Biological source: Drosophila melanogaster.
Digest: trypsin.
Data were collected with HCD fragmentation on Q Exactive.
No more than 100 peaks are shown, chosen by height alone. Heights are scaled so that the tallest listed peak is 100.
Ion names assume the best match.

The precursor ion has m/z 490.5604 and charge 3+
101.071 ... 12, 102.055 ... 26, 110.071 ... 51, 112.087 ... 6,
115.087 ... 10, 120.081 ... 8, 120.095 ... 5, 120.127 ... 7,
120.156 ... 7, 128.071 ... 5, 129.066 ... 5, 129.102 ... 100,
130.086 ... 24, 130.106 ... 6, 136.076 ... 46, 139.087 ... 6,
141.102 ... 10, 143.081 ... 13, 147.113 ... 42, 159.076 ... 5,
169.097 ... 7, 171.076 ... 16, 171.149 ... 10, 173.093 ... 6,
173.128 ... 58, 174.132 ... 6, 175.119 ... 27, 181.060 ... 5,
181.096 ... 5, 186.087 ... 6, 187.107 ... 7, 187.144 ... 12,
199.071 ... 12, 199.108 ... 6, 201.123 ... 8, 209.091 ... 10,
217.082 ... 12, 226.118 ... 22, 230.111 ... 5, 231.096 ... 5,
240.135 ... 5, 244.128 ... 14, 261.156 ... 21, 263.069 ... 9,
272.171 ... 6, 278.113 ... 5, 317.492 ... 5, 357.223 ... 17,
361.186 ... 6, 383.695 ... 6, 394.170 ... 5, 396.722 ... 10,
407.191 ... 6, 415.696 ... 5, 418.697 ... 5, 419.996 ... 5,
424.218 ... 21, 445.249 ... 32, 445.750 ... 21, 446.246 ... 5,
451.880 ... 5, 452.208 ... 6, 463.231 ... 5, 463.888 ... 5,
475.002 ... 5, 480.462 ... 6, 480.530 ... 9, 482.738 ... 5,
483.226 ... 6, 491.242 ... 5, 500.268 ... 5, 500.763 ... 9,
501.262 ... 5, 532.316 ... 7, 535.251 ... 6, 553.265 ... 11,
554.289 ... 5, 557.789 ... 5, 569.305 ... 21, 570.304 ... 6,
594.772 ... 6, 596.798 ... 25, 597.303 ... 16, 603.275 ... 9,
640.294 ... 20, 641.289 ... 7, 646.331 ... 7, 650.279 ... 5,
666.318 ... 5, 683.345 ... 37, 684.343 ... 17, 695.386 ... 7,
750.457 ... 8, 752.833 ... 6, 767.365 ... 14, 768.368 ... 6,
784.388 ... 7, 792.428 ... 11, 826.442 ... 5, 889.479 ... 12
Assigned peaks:
102.055 → imm. E
112.087 → imm. R-NH3
129.102 → y1-H2O+
130.086 → y1-NH3+
130.106 → y1-H2O+ iso1
136.076 → imm. Y
147.113 → y1+
173.128 → a2+
174.132 → a2+ iso1
201.123 → b2+
244.128 → y2-NH3+
261.156 → y2+
357.223 → b3+
394.170 → y6++
407.191 → y3-NH3+
415.696 → b7++
424.218 → y3+
535.251 → y4-H2O+
553.265 → y4+
569.305 → b5+
570.304 → b5+ iso1
640.294 → y5+
666.318 → b6-NH3+
683.345 → b6+
684.343 → b6+ iso1
Suggested sequence: SIRPDNM(ox)SEYNK
Confidence in the match: near certain, 99%
PTMs: oxidation on M7 | Mass error: -1.5 ppm | Matched intensity: 44% | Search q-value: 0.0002